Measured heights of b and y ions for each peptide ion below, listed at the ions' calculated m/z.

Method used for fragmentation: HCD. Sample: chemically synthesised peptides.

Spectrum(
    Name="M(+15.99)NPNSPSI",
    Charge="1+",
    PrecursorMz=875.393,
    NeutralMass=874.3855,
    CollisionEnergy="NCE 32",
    m_z=[219.13,262.09,316.19,359.14,403.22,473.18,560.21,614.31],
    rel_int=[8,73,67,14,36,20,52,100],
    assignment=["y2","b2","y3","b3","y4","b4","b5","y6"]
)

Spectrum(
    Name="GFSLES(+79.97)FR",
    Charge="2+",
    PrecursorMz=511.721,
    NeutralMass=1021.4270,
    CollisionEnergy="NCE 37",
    m_z=[175.12,205.10,292.13,322.19,489.19],
    rel_int=[100,50,25,44,14],
    assignment=["y1","b2","b3","y2","y3"]
)

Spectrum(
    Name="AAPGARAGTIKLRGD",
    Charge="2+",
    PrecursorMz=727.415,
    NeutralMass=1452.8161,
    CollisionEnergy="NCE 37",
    m_z=[143.08,297.16,347.17,460.25,524.29,554.34,588.35,632.39,656.38,660.90,701.43,753.40,859.50,866.48,930.54,994.58,1107.66],
    rel_int=[21,14,25,18,25,14,18,64,100,32,14,14,39,21,79,39,21],
    assignment=["b2","b4","y3","y4","b6","b12(2+)","y5","b13(2+)","y13(2+)","b14(2+)","y6","b9","y8","b10","y9","b11","b12"]
)

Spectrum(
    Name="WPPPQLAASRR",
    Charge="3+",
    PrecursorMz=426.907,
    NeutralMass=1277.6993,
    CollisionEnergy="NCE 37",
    m_z=[175.12,280.67,284.14,337.21,381.19,401.24,418.25,449.76,489.29,498.29,546.82,560.33,673.41,801.47,898.52],
    rel_int=[41,2,4,3,1,13,2,100,12,73,11,7,7,5,9],
    assignment=["y1","y5(2+)","b2","y6(2+)","b3","y7(2+)","y3","y8(2+)","y4","y9(2+)","y10(2+)","y5","y6","y7","y8"]
)

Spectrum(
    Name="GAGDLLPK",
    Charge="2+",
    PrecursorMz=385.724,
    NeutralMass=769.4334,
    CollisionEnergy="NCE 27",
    m_z=[129.07,147.11,186.09,244.17,301.11,357.21,357.25,414.20,470.33,585.36,642.38],
    rel_int=[33,6,3,100,3,1,9,3,13,8,68],
    assignment=["b2","y1","b3","y2","b4","y7(2+)","y3","b5","y4","y5","y6"]
)

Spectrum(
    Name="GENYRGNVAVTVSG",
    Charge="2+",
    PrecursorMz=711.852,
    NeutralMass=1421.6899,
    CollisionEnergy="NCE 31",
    m_z=[163.07,187.07,262.14,301.11,363.19,445.71,481.23,530.76,581.29,620.28,674.34,791.34,890.41,961.45,1060.52,1161.56,1260.63],
    rel_int=[44,10,20,3,12,23,61,23,48,7,4,17,56,95,100,51,9],
    assignment=["y2","b2","y3","b3","y4","b8(2+)","b9(2+)","b10(2+)","b11(2+)","b5","b13(2+)","b7","b8","b9","b10","b11","b12"]
)

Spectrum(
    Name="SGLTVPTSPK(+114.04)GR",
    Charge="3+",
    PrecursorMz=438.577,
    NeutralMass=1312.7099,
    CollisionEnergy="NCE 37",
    m_z=[145.06,175.12,232.14,258.14,286.17,329.69,359.19,428.74,458.26,474.28,555.31,571.33,658.36,759.41,840.45,856.46,955.53],
    rel_int=[13,10,13,10,41,5,12,23,6,19,5,100,76,59,2,70,2],
    assignment=["b2","y1","y2","b3","y4(2+)","y5(2+)","b4","y7(2+)","b5","y3","b6","y4","y5","y6","b9","y7","y8"]
)

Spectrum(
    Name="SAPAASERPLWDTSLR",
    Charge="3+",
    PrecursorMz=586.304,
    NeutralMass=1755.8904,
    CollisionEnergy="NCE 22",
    m_z=[159.08,680.35,715.87,751.39,799.92],
    rel_int=[30,30,50,30,100],
    assignment=["b2","y11(2+)","y12(2+)","y13(2+)","y14(2+)"]
)

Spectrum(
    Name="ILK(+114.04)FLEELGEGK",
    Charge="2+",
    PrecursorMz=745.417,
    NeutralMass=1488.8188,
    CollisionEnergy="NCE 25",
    m_z=[147.11,204.13,227.18,333.18,390.20,469.31,503.28,616.38,632.33,688.87,729.47,761.37,858.51,874.45,987.55,1021.52,1100.64,1157.66,1263.66,1286.70,1343.72],
    rel_int=[2,13,12,3,19,43,14,12,100,42,10,25,5,30,6,71,9,2,24,6,1],
    assignment=["y1","y2","b2","y3","y4","b3","y5","b4","y6","y11(2+)","b5","y7","b6","y8","b7","y9","b8","b9","y10","b10","b11"]
)

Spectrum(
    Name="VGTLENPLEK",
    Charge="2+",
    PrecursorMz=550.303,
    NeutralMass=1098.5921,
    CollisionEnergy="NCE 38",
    m_z=[147.11,157.10,258.14,276.16,371.23,389.24,421.73,486.29,600.34,711.37,729.38,842.46,943.51,1000.53],
    rel_int=[15,29,43,25,1,7,2,100,42,13,59,27,8,28],
    assignment=["y1","b2","b3","y2","b4","y3","y7(2+)","y4","y5","b7","y6","y7","y8","y9"]
)